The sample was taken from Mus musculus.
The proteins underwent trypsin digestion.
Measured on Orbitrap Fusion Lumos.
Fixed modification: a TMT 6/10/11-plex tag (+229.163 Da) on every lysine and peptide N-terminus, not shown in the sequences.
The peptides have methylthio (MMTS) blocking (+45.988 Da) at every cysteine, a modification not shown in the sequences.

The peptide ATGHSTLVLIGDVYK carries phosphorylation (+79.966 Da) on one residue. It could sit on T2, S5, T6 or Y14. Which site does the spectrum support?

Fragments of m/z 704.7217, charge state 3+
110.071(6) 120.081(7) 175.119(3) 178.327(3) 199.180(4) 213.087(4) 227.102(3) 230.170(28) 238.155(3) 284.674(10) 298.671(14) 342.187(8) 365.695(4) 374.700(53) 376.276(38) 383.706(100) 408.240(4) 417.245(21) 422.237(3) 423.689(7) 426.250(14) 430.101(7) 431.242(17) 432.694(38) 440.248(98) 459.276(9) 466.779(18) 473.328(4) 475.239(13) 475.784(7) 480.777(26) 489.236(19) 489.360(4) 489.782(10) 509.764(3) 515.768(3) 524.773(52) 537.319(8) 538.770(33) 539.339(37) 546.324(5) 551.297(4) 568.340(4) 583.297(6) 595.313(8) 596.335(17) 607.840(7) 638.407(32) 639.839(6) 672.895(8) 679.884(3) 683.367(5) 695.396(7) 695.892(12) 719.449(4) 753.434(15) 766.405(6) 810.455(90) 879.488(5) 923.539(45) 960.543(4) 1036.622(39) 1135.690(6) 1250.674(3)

T6 accounts for b5++ at 342.187 and b5 at 683.367, which S5 cannot do. The signal assigned to b4++ at 298.671, b3 at 459.276 and b4 at 596.335 is compatible with T6 and not with T2. The assignment to T6 agrees with y5 at 810.455, y6 at 923.539 and y7 at 1036.622, while the assignment to Y14 does not. The modification lies on T6, hence ATGHST(+79.97)LVLIGDVYK.

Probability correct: 0.98
Fragment assignments: 383.706 b6-H3PO4++, 440.248 b7-H3PO4++, 810.455 y5, 923.539 y6, 1036.622 y7, 432.694 b6++, 376.276 y1, 539.339 y2, 538.770 b8++, 638.407 y3, 230.170 tag ion, 489.236 b7++, 596.335 b4, 753.434 y4, 298.671 b4++, 489.782 b8-H3PO4++, 459.276 b3, 342.187 b5++, 595.313 b9++, 423.689 b6-H2O++, 766.405 b6-H3PO4, 1135.690 y8, 110.071 imm H, 546.324 b9-H3PO4++, 683.367 b5, 879.488 b7-H3PO4, 568.340 a4